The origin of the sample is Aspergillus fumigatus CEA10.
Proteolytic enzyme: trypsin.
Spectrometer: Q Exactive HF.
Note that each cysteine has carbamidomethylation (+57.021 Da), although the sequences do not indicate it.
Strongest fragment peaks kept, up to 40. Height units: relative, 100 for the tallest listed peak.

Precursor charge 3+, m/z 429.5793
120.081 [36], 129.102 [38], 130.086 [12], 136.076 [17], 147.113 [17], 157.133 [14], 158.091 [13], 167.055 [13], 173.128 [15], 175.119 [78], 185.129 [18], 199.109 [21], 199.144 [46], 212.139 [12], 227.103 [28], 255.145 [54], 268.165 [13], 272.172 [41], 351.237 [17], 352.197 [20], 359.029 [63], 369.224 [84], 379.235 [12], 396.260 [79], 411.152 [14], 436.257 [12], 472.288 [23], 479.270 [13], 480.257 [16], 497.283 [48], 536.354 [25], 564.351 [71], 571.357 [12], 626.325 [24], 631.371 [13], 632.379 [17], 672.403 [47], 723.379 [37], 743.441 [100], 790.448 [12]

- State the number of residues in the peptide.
  12 residues.

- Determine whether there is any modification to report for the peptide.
  No, none.

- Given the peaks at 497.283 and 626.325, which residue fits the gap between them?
  The gap equals 129.042 and corresponds to glutamate (E), which has a residue mass of 129.043.

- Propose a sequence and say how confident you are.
  KGPLPAPEQPPR - near certain

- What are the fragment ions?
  {"y1-NH3": 158.091, "y1": 175.119, "internal PE-CO": 199.109, "internal PE": 227.103, "y2-NH3": 255.145, "internal GPL": 268.165, "y2": 272.172, "y3-NH3": 352.197, "y3": 369.224, "b4-NH3": 379.235, "b4": 396.260, "y4-H2O": 479.270, "y4-NH3": 480.257, "y4": 497.283, "a6": 536.354, "b6": 564.351, "y5": 626.325, "y6": 723.379, "b8": 790.448}